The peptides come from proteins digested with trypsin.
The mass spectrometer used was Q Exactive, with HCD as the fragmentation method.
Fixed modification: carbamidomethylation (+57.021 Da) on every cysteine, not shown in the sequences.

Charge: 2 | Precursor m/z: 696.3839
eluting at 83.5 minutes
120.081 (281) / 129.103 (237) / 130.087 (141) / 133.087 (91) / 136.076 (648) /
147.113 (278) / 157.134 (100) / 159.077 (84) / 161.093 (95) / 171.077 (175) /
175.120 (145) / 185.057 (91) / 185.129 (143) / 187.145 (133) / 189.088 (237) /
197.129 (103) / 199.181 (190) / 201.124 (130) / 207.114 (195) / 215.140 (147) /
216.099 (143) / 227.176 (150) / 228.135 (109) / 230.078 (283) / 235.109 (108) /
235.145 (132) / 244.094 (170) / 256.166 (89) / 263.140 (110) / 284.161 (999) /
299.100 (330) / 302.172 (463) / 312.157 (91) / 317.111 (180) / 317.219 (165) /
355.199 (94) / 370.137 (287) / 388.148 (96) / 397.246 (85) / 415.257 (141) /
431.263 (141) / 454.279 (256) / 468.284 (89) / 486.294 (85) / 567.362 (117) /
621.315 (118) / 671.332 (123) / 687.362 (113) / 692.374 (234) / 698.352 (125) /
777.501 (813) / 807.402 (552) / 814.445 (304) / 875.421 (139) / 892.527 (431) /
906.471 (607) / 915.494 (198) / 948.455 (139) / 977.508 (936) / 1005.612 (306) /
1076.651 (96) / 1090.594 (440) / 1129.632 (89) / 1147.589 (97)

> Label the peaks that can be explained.
y1 at 147.113, y3 at 317.219, y4 at 431.263, y6 at 692.374, y7 at 807.402, y8 at 906.471, y9 at 977.508, y10 at 1090.594, b2 at 189.088, b3 at 302.172, b4 at 415.257, b5 at 486.294, y1-H2O at 129.103, y1-NH3 at 130.087, b2-H2O at 171.077, b3-H2O at 284.161, b4-H2O at 397.246, b5-H2O at 468.284, a2 at 161.093, int(LA-CO) at 157.134, int(LA) at 185.129, int(TI-CO) at 187.145, int(TI-H2O) at 197.129, int(IL-CO) at 199.181, int(TI) at 215.140, int(IL) at 227.176, int(DN) at 230.078, imm. F at 120.081

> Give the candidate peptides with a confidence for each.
{"STILAVDNFNGIK": 0.99}

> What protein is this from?
RNA-binding motif protein, X-linked 2 (RBMX2, Q9Y388), residues 89 to 101.

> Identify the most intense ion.
mz=284.161; ion=b3-H2O; description=the first 3 residues (STI), charge 1+ after loss of water

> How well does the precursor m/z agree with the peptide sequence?
Theory gives m/z 696.3801; the error is then +5.5 ppm.